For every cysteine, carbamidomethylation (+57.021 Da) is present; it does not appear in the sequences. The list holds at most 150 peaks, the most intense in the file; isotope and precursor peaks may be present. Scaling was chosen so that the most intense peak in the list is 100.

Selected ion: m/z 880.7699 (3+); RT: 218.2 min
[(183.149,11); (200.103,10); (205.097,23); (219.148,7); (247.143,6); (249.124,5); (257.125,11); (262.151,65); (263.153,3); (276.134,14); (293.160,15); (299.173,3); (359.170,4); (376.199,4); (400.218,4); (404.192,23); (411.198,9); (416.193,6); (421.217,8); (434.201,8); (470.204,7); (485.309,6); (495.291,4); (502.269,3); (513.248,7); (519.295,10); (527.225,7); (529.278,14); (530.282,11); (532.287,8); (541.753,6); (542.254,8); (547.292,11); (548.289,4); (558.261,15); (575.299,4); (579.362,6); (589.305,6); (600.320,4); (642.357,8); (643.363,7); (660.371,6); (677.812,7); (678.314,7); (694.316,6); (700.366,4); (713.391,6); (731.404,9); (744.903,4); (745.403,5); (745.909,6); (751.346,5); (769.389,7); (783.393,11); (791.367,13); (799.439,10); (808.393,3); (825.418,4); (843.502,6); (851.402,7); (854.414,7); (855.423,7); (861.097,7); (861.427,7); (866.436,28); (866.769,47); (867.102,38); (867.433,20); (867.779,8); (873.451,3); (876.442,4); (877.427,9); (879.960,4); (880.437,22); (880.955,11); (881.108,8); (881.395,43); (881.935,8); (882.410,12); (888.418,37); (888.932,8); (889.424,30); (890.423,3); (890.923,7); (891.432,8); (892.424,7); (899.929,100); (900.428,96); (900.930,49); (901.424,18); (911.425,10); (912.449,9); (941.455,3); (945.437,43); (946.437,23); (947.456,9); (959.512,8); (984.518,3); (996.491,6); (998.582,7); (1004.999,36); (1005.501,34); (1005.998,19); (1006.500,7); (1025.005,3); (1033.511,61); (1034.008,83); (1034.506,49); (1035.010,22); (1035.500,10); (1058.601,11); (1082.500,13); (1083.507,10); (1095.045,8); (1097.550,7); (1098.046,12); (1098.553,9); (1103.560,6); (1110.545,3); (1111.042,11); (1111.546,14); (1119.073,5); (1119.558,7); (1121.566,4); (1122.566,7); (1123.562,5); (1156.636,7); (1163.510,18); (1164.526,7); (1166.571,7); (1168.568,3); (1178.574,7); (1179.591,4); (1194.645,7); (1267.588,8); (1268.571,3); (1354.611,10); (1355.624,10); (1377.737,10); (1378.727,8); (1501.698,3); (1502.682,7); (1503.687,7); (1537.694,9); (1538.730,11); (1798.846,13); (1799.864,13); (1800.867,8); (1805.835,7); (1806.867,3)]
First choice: FGAQK[Carbamyl]GPIPSLFSGQHGPPPYGDSR
ID confidence: secure
Modified residues: carbamylation on K5
Chemical formula: C119H174N34O35
Theoretical neutral mass: 2639.2881 Da
Precursor error: -0.1 ppm
Intensity explained: 56%
Protein match: Death-inducer obliterator 1 (DIDO1, Q9BTC0)
Neutral mass: 2639.288 Da
Annotation:
200.103	int(AQ)
205.097	b2+
257.125	int(GAQ)
262.151	y2+
263.153	y2+ isotope
276.134	b3+
359.170	y3-H2O+
376.199	a4+
404.192	b4+
416.193	y4-H2O+
434.201	y4+
541.753	y10++
542.254	y10++ isotope
558.261	b5-NH3+
575.299	b5+
677.812	y13++
678.314	y13++ isotope
694.316	y6+
751.346	y14++
791.367	y7+
825.418	b8-NH3+
851.402	y16++
888.418	y8+
889.424	y8+ isotope
890.423	y8+ 2nd isotope
890.923	y17-H2O++
891.432	y17-H2O++ isotope
899.929	y17++
900.428	y17++ isotope
900.930	y17++ 2nd isotope
901.424	y17++ 3rd isotope
945.437	y9+
946.437	y9+ isotope
947.456	y18-H2O++
996.491	y19-NH3++
1004.999	y19++
1005.501	y19++ isotope
1005.998	y19++ 2nd isotope
1006.500	y19++ 3rd isotope
1025.005	y20-NH3++
1033.511	y20++
1034.008	y20++ isotope
1034.506	y20++ 2nd isotope
1035.010	y20++ 3rd isotope
1082.500	y10+
1083.507	y10+ isotope
1095.045	b21-H2O++
1110.545	y21-NH3++
1267.588	y12+
1354.611	y13+
1355.624	y13+ isotope
1501.698	y14+
1798.846	y17+
1799.864	y17+ isotope
1800.867	y17+ 2nd isotope

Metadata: The specimen is from Homo sapiens. Protease: trypsin. Precursors were fragmented using HCD.